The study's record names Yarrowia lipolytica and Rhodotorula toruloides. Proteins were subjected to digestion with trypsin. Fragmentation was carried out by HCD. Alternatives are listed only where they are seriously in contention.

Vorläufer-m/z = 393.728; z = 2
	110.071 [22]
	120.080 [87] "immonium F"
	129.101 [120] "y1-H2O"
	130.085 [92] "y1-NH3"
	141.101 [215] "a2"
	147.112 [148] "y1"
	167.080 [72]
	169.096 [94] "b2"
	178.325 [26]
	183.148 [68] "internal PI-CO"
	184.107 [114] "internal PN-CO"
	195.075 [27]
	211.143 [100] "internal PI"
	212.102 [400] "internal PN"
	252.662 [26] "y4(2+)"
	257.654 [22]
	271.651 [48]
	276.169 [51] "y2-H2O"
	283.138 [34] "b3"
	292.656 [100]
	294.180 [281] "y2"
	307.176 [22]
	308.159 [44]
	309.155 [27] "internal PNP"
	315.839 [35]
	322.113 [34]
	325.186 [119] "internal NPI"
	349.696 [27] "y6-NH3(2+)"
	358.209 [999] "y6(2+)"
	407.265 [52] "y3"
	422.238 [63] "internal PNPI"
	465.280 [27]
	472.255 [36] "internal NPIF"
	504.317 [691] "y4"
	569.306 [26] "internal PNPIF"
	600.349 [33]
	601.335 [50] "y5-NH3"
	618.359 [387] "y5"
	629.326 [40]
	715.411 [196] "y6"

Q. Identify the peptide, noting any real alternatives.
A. APNPIFK
Estimated confidence: 99%

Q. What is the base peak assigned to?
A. The ion observed at m/z 358.209 is y6(2+). It represents the last 6 residues (PNPIFK), charge 2+.

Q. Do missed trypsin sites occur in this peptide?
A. There are none.

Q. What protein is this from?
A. Transcription initiation factor tfiid 55 kDa subunit (AAT19DRAFT_15330, A0A2T0A6X5, Rhodotorula toruloides), residues 379 to 385 (not unique: other genes encoding it, 3).

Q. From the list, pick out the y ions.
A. y1, y2, y3, y4, y5 and y6.